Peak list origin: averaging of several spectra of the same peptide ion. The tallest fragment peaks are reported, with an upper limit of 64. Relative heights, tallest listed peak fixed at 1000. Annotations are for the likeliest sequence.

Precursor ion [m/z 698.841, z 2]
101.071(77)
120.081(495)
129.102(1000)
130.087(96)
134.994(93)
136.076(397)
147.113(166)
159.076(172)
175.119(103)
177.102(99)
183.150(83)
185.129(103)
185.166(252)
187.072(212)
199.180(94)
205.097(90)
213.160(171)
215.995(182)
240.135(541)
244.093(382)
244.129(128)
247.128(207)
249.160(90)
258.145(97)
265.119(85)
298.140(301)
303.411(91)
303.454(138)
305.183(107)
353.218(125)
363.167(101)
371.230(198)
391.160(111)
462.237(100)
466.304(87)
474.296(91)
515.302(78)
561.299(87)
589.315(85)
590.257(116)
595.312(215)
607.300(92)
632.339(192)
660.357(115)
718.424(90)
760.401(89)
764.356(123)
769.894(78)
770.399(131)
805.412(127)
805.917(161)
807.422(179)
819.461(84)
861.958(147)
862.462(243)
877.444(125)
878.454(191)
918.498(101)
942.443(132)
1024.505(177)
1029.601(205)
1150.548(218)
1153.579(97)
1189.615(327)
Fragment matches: 120.081 is immonium F | 244.093 is b(3) | 1150.548 is b(11) | 187.072 is b(2) | 247.128 is y(2) | 878.454 is y(8) | 807.422 is y(7) | 159.076 is a(2) | 590.257 is b(6) | 660.357 is y(6) | 391.160 is b(4) | 363.167 is a(4) | 462.237 is int FADK | 1153.579 is y(10) | 474.296 is y(4) | 589.315 is y(5) | 101.071 is immonium Q
Ranked matches:
  DAGFQAFADKVLD (very strong, 99%)
Modified residues: none | Share of listed intensity explained: 27% | Bond coverage: 9 of 12 | Source protein: Elongation factor Ts (tsf, P0A6P1) | Protein positions: 86-98 | Species: Escherichia coli | Residues the ladder does not order: D1-A2, K10-V11, L12-D13

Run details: Species sampled: Escherichia coli. The peptide ions were fragmented by HCD.